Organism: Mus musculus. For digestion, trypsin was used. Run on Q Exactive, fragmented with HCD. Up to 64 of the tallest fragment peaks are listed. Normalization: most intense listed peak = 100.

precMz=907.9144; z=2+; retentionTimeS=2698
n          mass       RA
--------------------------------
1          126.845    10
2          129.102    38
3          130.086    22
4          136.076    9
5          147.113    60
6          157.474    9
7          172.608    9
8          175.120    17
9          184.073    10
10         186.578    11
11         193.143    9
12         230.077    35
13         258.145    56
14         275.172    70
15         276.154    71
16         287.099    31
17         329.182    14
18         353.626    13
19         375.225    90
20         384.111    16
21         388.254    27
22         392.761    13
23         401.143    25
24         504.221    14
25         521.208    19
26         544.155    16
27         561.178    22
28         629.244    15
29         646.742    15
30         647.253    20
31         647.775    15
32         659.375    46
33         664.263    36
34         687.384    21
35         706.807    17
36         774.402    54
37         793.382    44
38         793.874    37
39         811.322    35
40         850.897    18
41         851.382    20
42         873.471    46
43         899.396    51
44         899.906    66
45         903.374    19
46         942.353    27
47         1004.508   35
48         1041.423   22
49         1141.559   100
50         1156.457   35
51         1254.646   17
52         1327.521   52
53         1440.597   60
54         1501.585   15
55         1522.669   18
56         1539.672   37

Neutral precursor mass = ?
The value is 1813.814 Da, the product of (m/z − 1.00728) and 2.

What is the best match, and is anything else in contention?
NDGNC[Carbamidomethyl]IHMVDNGIVEK, 99%

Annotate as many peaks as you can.
1141.559 = y10, 375.225 = y3, 276.154 = y2, 899.906 = prec-NH3++ isotope, 147.113 = y1, 1440.597 = b13, 258.145 = y2-H2O, 774.402 = y7, 1327.521 = b12, 899.396 = prec-NH3++, 873.471 = y8, 659.375 = y6, 793.382 = y14++, 129.102 = y1-H2O, 1539.672 = b14, 664.263 = b12++, 230.077 = b2, 1156.457 = b10, 1004.508 = y9, 811.322 = b7, 287.099 = b3, 942.353 = b8, 401.143 = b4, 561.178 = b5, 130.086 = y1-NH3, 1041.423 = b9, 521.208 = b9++, 850.897 = y15++, 1522.669 = b14-NH3, 1254.646 = y11, 384.111 = b4-NH3, 544.155 = b5-NH3

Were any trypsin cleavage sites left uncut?
It has none.

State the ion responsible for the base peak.
The peak at m/z 1141.559 comes from y10, that is, the last 10 residues (HMVDNGIVEK), charge 1+.

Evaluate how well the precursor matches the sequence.
Using the theoretical m/z of 907.9116, one obtains an error of +3.0 ppm.